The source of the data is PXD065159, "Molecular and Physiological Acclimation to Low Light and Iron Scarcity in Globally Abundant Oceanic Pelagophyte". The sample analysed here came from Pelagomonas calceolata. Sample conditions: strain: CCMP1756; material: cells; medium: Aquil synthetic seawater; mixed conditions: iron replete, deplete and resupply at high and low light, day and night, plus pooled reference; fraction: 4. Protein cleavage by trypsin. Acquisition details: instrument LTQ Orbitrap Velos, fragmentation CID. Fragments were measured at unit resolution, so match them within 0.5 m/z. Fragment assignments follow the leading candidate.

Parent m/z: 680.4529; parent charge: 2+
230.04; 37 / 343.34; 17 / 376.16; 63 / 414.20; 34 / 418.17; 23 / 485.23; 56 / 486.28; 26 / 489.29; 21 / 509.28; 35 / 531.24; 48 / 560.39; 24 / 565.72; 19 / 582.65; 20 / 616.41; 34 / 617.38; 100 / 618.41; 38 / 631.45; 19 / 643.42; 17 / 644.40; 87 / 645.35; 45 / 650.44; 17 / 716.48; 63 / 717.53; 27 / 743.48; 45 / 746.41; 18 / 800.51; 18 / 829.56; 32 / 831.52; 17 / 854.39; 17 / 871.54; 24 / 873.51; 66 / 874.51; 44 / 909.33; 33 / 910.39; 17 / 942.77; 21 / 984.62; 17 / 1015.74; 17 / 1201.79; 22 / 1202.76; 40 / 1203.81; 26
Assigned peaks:
  376.16 y1
  418.17 b2
  489.29 y2
  531.24 b3
  560.39 y3
  617.38 y4
  618.41 y4 isotope
  644.40 b4
  645.35 b4 isotope
  716.48 y5
  717.53 y5 isotope
  743.48 b5
  800.51 b6
  829.56 y6
  871.54 b7
  942.77 y7
  984.62 b8
Call: [+229.1629]-TSLLVGALK[+229.1629] (prob. 99%)
Elemental formula: C57[13C]8H116N12[15N]2O16 | Share of listed intensity explained: 52% | Bonds covered: 7 of 8